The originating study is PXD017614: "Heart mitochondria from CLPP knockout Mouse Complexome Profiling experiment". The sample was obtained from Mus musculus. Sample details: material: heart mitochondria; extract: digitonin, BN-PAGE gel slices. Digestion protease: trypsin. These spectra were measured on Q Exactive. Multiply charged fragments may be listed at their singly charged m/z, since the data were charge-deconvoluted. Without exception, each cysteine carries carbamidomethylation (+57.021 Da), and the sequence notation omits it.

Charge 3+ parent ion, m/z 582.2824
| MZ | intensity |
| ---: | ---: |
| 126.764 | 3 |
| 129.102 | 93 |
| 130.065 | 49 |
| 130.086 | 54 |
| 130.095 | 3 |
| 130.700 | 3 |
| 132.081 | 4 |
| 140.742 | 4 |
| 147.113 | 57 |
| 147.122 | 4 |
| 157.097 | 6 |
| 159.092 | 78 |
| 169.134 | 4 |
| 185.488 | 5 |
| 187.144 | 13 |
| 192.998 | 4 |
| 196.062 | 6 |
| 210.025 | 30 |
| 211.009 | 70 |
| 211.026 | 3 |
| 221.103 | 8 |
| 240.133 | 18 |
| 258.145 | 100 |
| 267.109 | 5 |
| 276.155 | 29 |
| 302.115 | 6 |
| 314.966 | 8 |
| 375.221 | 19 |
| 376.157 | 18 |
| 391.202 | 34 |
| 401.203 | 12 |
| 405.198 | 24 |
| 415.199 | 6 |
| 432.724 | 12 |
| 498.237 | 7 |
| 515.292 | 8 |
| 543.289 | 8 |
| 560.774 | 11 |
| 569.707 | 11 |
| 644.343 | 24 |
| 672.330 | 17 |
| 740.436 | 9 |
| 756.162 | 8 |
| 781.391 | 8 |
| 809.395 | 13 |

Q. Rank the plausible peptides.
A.
* RKEEEHM[Oxidation]IDWVEK: confident, 99%

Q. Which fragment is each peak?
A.
y1-H2O 129.10
y1-NH3 130.09
y1 147.11
imm W 159.09
y2-H2O 258.15
EH internal 267.11
y2 276.16
DW internal 302.12
y3 375.22
b6(2+) 405.20
IDW internal 415.20
a4 515.29
b4 543.29
b5 672.33
a6 781.39
b6 809.40

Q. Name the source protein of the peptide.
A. ATP synthase peripheral stalk subunit b, mitochondrial (Atp5pb, Q9CQQ7), residues 209 to 221.

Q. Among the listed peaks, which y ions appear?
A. y1, y2 and y3.

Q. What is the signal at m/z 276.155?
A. Assignment for m/z 276.155: y2, i.e. the last 2 residues (EK), charge 1+.

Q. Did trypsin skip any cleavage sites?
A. 2 (after R1 and K2).